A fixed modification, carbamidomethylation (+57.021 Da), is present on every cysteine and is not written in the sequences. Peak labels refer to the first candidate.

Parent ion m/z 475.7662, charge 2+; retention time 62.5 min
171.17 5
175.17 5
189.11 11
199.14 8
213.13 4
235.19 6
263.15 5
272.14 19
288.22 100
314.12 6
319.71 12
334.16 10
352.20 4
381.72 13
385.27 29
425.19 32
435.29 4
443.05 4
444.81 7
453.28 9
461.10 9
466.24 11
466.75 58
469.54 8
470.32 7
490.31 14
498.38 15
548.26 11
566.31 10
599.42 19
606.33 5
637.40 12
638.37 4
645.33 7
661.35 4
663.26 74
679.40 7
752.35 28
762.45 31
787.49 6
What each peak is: 175.17 -> y1, 272.14 -> y2, 385.27 -> y3, 498.38 -> y4, 599.42 -> y5, 762.45 -> y6, 381.72 -> y6++, 425.19 -> y7++, 189.11 -> b2, 352.20 -> b3, 453.28 -> b4, 566.31 -> b5, 679.40 -> b6, 171.17 -> b2-H2O, 334.16 -> b3-H2O, 435.29 -> b4-H2O, 548.26 -> b5-H2O, 661.35 -> b6-H2O, 466.75 -> parent-H2O++
Assignment: TSYTLLPR
ID confidence: confident
Elemental formula: C43H71N11O13
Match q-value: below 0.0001
Organism: Prymnesium parvum
Neutral mass: 949.518 Da
Order not fixed by the main ion series: none

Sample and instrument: The sample derives from Prymnesium parvum. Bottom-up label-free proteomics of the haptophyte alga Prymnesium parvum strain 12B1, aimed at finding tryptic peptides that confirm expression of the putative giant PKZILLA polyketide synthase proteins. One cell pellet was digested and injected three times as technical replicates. Conditions of this sample: strain: 12B1; material: lyophilized cell pellet; extract: tryptic peptides (urea/SDS lysate). Enzyme: trypsin. Instrument and fragmentation method: Orbitrap Fusion, CID. Fragment masses are of low resolution, good to about 0.5 m/z.